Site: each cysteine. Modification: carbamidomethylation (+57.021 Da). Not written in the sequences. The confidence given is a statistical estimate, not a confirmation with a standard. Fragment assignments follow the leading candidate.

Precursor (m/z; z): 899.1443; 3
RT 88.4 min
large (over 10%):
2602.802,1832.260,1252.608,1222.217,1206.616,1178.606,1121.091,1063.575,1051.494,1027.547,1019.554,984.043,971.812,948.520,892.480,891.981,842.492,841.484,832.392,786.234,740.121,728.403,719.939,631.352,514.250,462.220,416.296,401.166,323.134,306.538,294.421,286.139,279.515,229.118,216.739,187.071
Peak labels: 631.352 [y7]; 891.981 [y18^2]; 948.520 [y19^2]; 984.043 [y20^2]; 1019.554 [y21^2]; 1206.616 [y25^2]; 286.139 [internal-LGD]; 401.166 [internal-LGDD]; 892.480 [y18^2 isotope]
Ranked matches: {"VALGDDSAAIQENRVGGVQALGGTGALR": "about even, 60%"}
Precursor neutral mass: 2694.411 Da

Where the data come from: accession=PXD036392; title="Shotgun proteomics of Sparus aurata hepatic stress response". The biological source of the sample is Sparus aurata. Conditions of this sample: material: liver; trial: overcrowding; time: 54 days. The sample was digested using trypsin. Mass spectrometer: Q Exactive.